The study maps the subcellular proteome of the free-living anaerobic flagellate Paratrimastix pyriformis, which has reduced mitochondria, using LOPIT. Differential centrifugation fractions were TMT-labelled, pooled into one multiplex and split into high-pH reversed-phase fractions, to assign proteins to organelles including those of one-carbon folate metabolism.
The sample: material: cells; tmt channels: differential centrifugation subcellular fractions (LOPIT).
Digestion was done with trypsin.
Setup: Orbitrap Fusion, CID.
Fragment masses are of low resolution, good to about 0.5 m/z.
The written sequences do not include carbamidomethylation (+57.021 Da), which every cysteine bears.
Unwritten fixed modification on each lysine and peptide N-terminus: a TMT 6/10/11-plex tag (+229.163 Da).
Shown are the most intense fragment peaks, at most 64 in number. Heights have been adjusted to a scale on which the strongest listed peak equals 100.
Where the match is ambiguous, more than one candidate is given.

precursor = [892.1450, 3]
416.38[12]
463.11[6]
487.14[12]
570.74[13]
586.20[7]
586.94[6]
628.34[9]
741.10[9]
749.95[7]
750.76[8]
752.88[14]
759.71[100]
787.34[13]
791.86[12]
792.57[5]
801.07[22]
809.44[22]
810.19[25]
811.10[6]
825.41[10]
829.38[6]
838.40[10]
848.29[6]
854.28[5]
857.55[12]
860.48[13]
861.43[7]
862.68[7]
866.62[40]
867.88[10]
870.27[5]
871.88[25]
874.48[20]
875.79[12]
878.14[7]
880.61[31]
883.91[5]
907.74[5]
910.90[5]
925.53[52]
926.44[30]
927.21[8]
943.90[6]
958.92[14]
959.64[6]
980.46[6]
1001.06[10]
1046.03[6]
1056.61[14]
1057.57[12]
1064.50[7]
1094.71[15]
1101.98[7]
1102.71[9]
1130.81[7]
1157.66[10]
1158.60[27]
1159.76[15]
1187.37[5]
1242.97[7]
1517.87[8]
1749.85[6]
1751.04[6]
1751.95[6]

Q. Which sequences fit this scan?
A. LLATMPSGTGPDFTMPLEVALQR (very strong)

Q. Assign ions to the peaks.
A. 759.71 -> b(13)^2, 925.53 -> y(8), 866.62 -> y(16)^2, 926.44 -> y(8) M+1, 1158.60 -> b(10), 810.19 -> b(14)^2, 801.07 -> b(14)-18^2, 1094.71 -> b(19)^2, 1159.76 -> b(10) M+1, 958.92 -> y(18)^2, 1056.61 -> y(9), 787.34 -> y(14)^2, 416.38 -> y(3), 875.79 -> b(15)^2, 487.14 -> y(4), 857.55 -> y(16)-18^2, 1057.57 -> y(9) M+1, 838.40 -> y(15)^2 or b(6)-18, 1157.66 -> y(10), 628.34 -> b(4) or b(11)^2, 1517.87 -> b(13), 586.20 -> y(5), 749.95 -> y(13)-18^2, 980.46 -> b(17)^2, 1749.85 -> b(15), 1751.04 -> b(15) M+1